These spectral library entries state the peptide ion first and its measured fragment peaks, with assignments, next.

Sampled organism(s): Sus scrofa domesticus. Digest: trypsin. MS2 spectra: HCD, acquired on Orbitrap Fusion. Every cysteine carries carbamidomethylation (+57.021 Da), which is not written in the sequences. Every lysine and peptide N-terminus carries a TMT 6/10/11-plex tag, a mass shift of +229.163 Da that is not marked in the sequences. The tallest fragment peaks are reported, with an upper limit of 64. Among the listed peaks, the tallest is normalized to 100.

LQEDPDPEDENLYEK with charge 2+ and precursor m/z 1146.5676
[
(102.834,1.0)
(103.050,1.6)
(121.922,1.4)
(131.349,1.3)
(132.811,1.3)
(138.055,5.3)
(139.863,1.4)
(143.744,1.5)
(162.118,1.7)
(163.490,1.4)
(173.149,4.0)
(173.491,41.5)
(173.500,3.8)
(176.159,2.6)
(185.092,2.2) = int. DP-CO
(186.153,1.8)
(188.159,3.0)
(204.086,1.8)
(204.902,1.7)
(213.086,2.2) = int. DP
(218.998,1.7)
(227.103,2.2) = int. PE
(229.167,1.9)
(230.170,57.5) = intact tag
(248.180,2.6)
(309.019,2.0)
(313.244,3.4)
(315.259,13.7) = a1+
(342.129,6.1) = int. EDP
(343.254,22.4) = b1+
(360.281,2.4)
(366.140,2.0)
(375.274,1.9)
(376.275,29.1) = y1+
(379.539,2.2)
(443.316,3.4) = a2+
(471.171,2.4) = int. PEDE
(471.312,18.2) = b2+
(475.973,2.0)
(476.072,2.8)
(487.308,2.3) = y2-H2O+
(505.317,14.3) = y2+
(555.951,2.2)
(572.361,7.6) = a3+
(585.212,3.6) = int. PEDEN
(600.355,14.1) = b3+
(643.397,6.7)
(643.776,2.3)
(668.380,18.7) = y3+
(698.299,3.3) = int. PEDENL
(715.381,100.0) = b4+
(781.465,8.4) = y4+
(895.507,11.1) = y5+
(927.460,52.6) = b6+
(931.934,2.2)
(1024.548,10.3) = y6+
(1137.545,2.5)
(1138.060,5.6) = p-NH3++
(1139.574,2.9) = y7+
(1153.687,2.1)
(1268.584,4.6) = b9+
(1365.670,15.5) = y9+
(1578.746,2.7)
(1688.217,2.4)
]
Est. probability: 0.99

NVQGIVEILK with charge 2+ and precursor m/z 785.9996
[
(110.071,71.3)
(120.081,17.3)
(136.075,8.9)
(173.149,6.3)
(173.492,35.6)
(175.119,14.4)
(183.149,6.1)
(186.112,9.4)
(186.153,6.4)
(188.159,7.7)
(199.107,6.9)
(201.123,7.1)
(214.107,7.8)
(226.118,7.9)
(227.102,10.1)
(230.170,100.0) = intact tag
(243.134,10.7)
(248.180,53.6)
(316.218,6.6) = a1+
(327.191,15.9)
(343.254,6.8)
(344.213,37.0) = b1+
(356.145,8.8)
(358.161,12.4)
(376.275,90.8) = y1+
(415.286,14.9) = a2+
(427.182,6.6)
(428.142,5.2)
(443.281,20.1) = b2+
(475.344,27.9)
(489.360,28.4) = y2+
(513.774,9.5)
(533.788,5.4)
(541.224,5.2)
(547.787,12.1)
(571.339,17.5) = b3+
(576.392,14.8)
(602.443,14.3) = y3+
(609.848,5.8)
(627.339,8.6)
(628.359,17.7) = b4+
(689.474,9.9)
(700.455,90.2)
(713.450,12.3) = a5+
(731.484,12.2) = y4+
(741.445,21.1) = b5+
(744.397,26.0)
(777.486,11.1) = p-NH3++
(830.554,14.4) = y5+
(840.514,14.7) = b6+
(843.466,14.1)
(901.476,5.4)
(929.519,5.6)
(957.508,54.6)
(969.555,24.4) = b7+
(1000.659,12.5) = y7+
(1044.611,15.3)
(1082.639,13.1) = b8+
(1115.641,6.4)
(1128.720,7.2) = y8+
(1195.721,7.4) = b9+
(1412.860,5.9)
(1413.865,9.3)
(1416.868,10.5)
]
Est. probability: 0.99